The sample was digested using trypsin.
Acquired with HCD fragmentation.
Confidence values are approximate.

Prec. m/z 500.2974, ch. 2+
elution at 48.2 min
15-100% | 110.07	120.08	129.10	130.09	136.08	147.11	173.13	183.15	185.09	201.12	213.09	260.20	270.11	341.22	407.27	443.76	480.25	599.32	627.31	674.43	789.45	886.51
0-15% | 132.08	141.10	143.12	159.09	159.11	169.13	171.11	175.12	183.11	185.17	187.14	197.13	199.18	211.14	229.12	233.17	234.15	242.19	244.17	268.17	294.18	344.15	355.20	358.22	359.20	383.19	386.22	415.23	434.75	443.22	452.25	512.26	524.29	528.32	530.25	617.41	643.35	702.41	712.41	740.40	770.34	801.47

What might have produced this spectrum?
IPDGPIFLK
Reliability: confident
Could also be: none in contention

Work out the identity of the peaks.
120.08 imm F
129.10 y1-H2O
130.09 y1-NH3
147.11 y1
183.15 a2
185.09 internal PD-CO
211.14 b2
213.09 internal PD
242.19 y2-H2O
260.20 y2
268.17 internal GPI
270.11 internal PDG
355.20 a4
358.22 internal PIF
383.19 b4
407.27 y3
415.23 internal GPIF
434.75 y8-H2O++
443.76 y8++
452.25 a5
480.25 b5
617.41 y5
627.31 internal PDGPIF
674.43 y6
740.40 b7
789.45 y7
886.51 y8

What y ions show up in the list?
y1, y2, y3, y5, y6, y7 and y8.

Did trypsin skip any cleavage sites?
Zero.

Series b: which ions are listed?
b2, b4, b5 and b7.

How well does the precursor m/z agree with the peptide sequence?
The error is +0.2 ppm, given a calculated m/z of 500.2973.